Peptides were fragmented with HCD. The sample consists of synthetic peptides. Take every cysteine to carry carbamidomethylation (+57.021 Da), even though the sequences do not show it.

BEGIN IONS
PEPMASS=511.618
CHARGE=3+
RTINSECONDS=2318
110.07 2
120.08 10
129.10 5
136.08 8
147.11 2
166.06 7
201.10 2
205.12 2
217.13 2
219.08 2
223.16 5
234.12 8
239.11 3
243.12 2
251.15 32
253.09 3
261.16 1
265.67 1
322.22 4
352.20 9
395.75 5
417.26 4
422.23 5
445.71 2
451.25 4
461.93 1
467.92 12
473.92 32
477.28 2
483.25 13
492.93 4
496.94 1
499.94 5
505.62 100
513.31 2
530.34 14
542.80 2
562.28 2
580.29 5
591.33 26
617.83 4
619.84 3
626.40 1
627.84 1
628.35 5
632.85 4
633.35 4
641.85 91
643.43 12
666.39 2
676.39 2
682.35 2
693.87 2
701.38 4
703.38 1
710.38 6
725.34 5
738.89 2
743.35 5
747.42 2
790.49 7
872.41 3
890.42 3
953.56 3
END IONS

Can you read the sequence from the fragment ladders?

The precursor at m/z 511.618, charge 3+, has a neutral mass of 1531.832 Da.

The y-ion series, read from the C-terminus, with a start of 19.018 (water plus a proton):
y1 147.11: +128.09 = K
y2 261.16: +114.05 = N
y3 417.26: +156.10 = R
y4 530.34: +113.08 = L/I
y5 643.43: +113.09 = L/I
y6 790.49: +147.06 = F
y7 953.56: +163.07 = Y
From the last y ion up to MH+: 579.28 = a gap, not read here

Start at 1.007 (a proton) and follow the b series from the N-terminus:
b2 251.15: +250.14 = a gap consistent with H + L/I
b3 352.20: +101.05 = T
b5 580.29: +228.09 = a gap consistent with M + P, or N + N
b6 743.35: +163.06 = Y
b7 890.42: +147.07 = F

Combined: [250.14]T[228.09]YFLLRNK. These steps give only the mass of each gap. L is written for L/I.

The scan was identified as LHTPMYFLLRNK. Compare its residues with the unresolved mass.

250.14 = LH (calculated 250.143)
228.09 = PM (calculated 228.093)
Peptide mass: 1531.833 Da (calculated).

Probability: 0.99
Identified fragments:
ion	m/z
imm H	110.07
imm F	120.08
y1-H2O	129.10
imm Y	136.08
y1	147.11
a2	223.16
int HT	239.11
b2	251.15
y2	261.16
y4^2	265.67
y5^2	322.22
b3	352.20
y6^2	395.75
y3	417.26
b7^2	445.71
y11^3	473.92
y7^2	477.28
p-H2O^3	505.62
y4-NH3	513.31
y4	530.34
y8^2	542.80
b5-H2O	562.28
b5	580.29
y9^2	591.33
y5-NH3	626.40
b10-H2O^2	627.84
y10-H2O^2	632.85
y10-NH3^2	633.35
y10^2	641.85
y5	643.43
b11^2	693.87
y11-H2O^2	701.38
y11^2	710.38
b6-H2O	725.34
b6	743.35
y6	790.49
b7-H2O	872.41
b7	890.42
y7	953.56